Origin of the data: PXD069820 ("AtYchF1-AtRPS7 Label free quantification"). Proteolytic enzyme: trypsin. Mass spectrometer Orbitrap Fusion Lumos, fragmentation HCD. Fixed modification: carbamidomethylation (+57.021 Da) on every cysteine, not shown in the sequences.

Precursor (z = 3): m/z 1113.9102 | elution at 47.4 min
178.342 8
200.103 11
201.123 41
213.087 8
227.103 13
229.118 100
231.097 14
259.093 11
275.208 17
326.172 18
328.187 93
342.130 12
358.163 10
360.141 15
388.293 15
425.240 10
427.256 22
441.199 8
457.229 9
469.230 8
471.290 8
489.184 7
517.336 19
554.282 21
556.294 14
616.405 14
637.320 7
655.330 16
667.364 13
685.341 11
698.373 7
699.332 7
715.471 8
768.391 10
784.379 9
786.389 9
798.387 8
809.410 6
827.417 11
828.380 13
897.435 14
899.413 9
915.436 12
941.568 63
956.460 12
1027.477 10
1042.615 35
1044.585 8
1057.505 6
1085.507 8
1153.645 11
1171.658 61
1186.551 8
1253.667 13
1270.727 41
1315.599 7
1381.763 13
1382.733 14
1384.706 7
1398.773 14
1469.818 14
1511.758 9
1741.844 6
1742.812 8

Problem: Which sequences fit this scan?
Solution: DLVVEETEKPIEETEEAQVETPEVVEIKK [strong]

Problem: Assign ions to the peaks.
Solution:
ion	m/z
y2	275.208
y3	388.293
y4	517.336
y5	616.405
y6	715.471
y8	941.568
y8²⁺	471.290
y9	1042.615
y10	1171.658
y11	1270.727
y12	1398.773
y13	1469.818
b2	229.118
b3	328.187
b4	427.256
b5	556.294
b6	685.341
b7	786.389
b8	915.436
b11	1253.667
b13	1511.758
b15	1741.844
y10-H2O	1153.645
y12-NH3	1381.763
b14-NH3²⁺	798.387
a2	201.123
int. AQ	200.103
int. ET-H2O	213.087
int. PE	227.103
int. ET	231.097
int. EE	259.093
int. PEV	326.172
int. EET-H2O	342.130
int. VEE	358.163
int. EET	360.141
int. PEVV	425.240
int. VVEE	457.229
int. PIEE	469.230
int. EETE	489.184
int. PEVVE	554.282
int. PEVVEI	667.364

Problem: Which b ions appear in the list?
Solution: b2, b3, b4, b5, b6, b7, b8, b11, b13 and b15.

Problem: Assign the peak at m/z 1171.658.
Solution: m/z 1171.658 corresponds to y10, i.e. the last 10 residues (ETPEVVEIKK), charge 1+.

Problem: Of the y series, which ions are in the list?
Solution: y2, y3, y4, y5, y6, y8, y9, y10, y11, y12 and y13.